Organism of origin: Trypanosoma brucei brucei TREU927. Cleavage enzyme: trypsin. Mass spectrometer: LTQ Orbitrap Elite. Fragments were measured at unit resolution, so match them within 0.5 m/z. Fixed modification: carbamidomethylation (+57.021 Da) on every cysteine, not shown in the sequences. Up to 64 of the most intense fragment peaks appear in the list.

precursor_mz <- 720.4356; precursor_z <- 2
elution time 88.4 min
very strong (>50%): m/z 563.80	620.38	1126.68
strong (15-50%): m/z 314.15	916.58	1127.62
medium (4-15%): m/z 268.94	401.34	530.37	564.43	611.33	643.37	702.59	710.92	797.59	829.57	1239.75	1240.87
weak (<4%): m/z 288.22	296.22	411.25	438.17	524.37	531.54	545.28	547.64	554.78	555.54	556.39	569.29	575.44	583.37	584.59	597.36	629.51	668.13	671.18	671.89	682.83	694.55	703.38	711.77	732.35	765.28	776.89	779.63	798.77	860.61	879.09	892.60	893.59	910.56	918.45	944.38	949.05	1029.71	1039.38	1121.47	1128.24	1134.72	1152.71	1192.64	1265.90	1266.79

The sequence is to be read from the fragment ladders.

The precursor, m/z 720.4356 with charge state 2+, has neutral mass 1438.857 Da.

From a start of water plus a proton (19.018), the y ions read from the C-terminal end:
y2 288.22: +269.20 = tentatively L/I + R, order unknown
y3 401.34: +113.12 = L/I
y4 530.37: +129.03 = E
y5 643.37: +113.00 = L/I
y6 829.57: +186.20 = W
y7 916.58: +87.01 = S
y8 1029.71: +113.13 = L/I
y9 1126.68: +96.97 = P
y10 1239.75: +113.07 = L/I
Taking the last y ion from MH+ leaves 200.11 = tentatively A + E, or L/I + S, or T + V, order unknown

The b series is read from the N-terminus and starts from a proton (1.007):
b ion 314.15: +313.14 = a gap, not read here
b ion 411.25: +97.10 = P
b ion 524.37: +113.12 = L/I
b ion 611.33: +86.96 = S
b ion 797.59: +186.26 = W
b ion 910.56: +112.97 = L/I
b ion 1152.71: +242.15 = tentatively E + L/I, or K/Q + N, order unknown
b ion 1265.90: +113.19 = L/I
From: last b ion; to: whole peptide (MH+ - H2O); difference: 155.95 = R

Partial sequence: <200.11>LPLSWLELLR. L is written for L/I.

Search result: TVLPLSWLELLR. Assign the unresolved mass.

- TV: calculated 200.116, observed 200.11
Total: 1438.855 Da calculated, 1438.857 Da from the precursor.

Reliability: 99%
Ions assigned: 288.22 -> y2, 314.15 -> b3, 401.34 -> y3, 411.25 -> b4, 524.37 -> b5, 530.37 -> y4, 531.54 -> y4 M+1, 563.80 -> y9(2+), 583.37 -> a6, 611.33 -> b6, 620.38 -> y10(2+), 643.37 -> y5, 797.59 -> b7, 798.77 -> b7 M+1, 829.57 -> y6, 892.60 -> b8-H2O, 910.56 -> b8, 916.58 -> y7, 1029.71 -> y8, 1126.68 -> y9, 1127.62 -> y9 M+1, 1134.72 -> b10-H2O, 1152.71 -> b10, 1239.75 -> y10, 1240.87 -> y10 M+1, 1265.90 -> b11, 1266.79 -> b11 M+1